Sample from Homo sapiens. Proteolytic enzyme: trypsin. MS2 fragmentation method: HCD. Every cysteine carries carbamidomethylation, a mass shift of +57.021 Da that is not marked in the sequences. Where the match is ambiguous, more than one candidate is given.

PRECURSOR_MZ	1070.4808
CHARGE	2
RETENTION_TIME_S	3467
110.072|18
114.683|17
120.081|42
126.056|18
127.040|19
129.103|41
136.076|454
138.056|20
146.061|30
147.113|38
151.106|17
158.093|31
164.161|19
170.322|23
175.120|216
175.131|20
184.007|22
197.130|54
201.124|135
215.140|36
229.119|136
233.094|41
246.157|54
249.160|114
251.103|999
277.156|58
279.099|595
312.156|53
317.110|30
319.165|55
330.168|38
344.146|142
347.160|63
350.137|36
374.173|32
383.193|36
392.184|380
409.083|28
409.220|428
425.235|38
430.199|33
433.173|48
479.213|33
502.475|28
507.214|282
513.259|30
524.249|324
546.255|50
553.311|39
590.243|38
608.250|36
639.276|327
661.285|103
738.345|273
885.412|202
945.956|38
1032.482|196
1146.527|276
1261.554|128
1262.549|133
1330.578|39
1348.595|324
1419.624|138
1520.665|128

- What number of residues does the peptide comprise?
  18 residues.

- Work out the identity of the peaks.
  m/z 175.120: y_1
m/z 246.157: y_2
m/z 409.220: y_3
m/z 524.249: y_4
m/z 639.276: y_5
m/z 738.345: y_6
m/z 885.412: y_7
m/z 1032.482: y_8
m/z 1146.527: y_9
m/z 1261.554: y_10
m/z 1348.595: y_11
m/z 1419.624: y_12
m/z 1520.665: y_13
m/z 279.099: b_2
m/z 392.184: b_3
m/z 507.214: b_4
m/z 158.093: y_1-17
m/z 1330.578: y_11-18
m/z 374.173: b_3-18
m/z 251.103: a_2
m/z 479.213: a_4
m/z 197.130: LT-18 internal
m/z 201.124: LD-28 internal
m/z 215.140: LT internal
m/z 229.119: LD internal
m/z 249.160: YL-28 internal
m/z 277.156: YL internal
m/z 312.156: DLT-18 internal
m/z 317.110: SN(+0.98)N internal
m/z 330.168: DLT internal
m/z 350.137: DYA internal
m/z 120.081: imm F
m/z 136.076: imm Y
m/z 1262.549: y_10+i

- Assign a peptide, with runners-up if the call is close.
  DYLDLTASN(+0.98)NFFVDDYAR [very strong, 98%]

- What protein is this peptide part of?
  UDP-glucose:glycoprotein glucosyltransferase 1 (UGGT1, Q9NYU2), residues 705 to 722.

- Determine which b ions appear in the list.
  b2, b3 and b4.

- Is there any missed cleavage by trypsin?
  No.

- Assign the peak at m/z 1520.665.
  Identity of m/z 1520.665: y_13 - the last 13 residues (TASNNFFVDDYAR), charge 1+.